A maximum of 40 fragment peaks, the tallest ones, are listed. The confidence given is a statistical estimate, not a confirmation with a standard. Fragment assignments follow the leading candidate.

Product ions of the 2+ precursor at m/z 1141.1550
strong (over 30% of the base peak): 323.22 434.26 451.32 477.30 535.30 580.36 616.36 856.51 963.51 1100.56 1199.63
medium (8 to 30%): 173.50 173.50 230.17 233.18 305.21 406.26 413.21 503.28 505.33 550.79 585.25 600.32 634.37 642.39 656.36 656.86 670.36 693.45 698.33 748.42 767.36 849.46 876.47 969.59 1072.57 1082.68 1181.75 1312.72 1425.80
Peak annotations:
451.32  y1 +K[+304.2071]
580.36  y2 +E
693.45  y3 +I
856.51  y4 +Y
969.59  y5 +I
1082.68  y6 +L
1181.75  y7 +V
406.26  b1 +[+304.2071]-T
535.30  b2 +E
634.37  b3 +V
748.42  b4 +N
849.46  b5 +T
963.51  b6 +N
1100.56  b7 +H
550.79  b7²⁺
1199.63  b8 +V
600.32  b8²⁺
1312.72  b9 +L
656.86  b9²⁺
1425.80  b10 +I
616.36  b3-H2O
1072.57  a7
305.21  tag ion
Possible peptides: {"[+304.2071]-TEVNTNHVLIYIEK[+304.2071]": "99%"}
Formula: C91[13C]14H171N21[15N]4O30; Explained intensity: 59%; Order taken from the database: none

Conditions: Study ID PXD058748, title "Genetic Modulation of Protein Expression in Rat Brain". Species sampled: Rattus norvegicus. Sample conditions: material: whole brain. Proteins were cut into peptides with trypsin. The mass spectrometer used was Orbitrap Fusion, with HCD as the fragmentation method.